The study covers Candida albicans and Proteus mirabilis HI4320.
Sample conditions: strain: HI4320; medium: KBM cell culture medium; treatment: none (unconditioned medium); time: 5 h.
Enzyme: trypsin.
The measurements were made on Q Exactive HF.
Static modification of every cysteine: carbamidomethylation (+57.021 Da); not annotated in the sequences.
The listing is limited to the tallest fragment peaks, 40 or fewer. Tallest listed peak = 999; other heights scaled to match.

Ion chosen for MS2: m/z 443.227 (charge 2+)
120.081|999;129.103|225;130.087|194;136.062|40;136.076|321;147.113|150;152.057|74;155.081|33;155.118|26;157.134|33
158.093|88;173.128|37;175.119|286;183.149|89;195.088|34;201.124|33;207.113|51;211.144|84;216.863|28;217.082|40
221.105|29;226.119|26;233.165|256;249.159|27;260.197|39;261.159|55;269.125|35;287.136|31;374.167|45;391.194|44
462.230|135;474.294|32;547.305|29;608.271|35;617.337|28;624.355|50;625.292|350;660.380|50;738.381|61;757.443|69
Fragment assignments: 120.081 imm F, 625.292 y5, 136.076 imm Y, 175.119 y1, 233.165 a2, 462.230 y4, 158.093 y1-NH3, 738.381 y6, 261.159 b2, 374.167 y3-NH3, 391.194 y3, 217.082 int. SE, 608.271 y5-NH3, 287.136 y2-NH3
Matches:
1. FLYASER (confidence 98%)
Elemental formula: C41H60N10O12 | Calculated monoisotopic mass: 884.4392 Da | Explained intensity: 64% | Bond coverage: 5 of 6 | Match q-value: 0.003 | From protein: 6-phosphogluconolactonase (pgl, B4ESU1) | Location: 240-246 | Protein's organism: Proteus mirabilis | Stretches of unproven order: S5-E6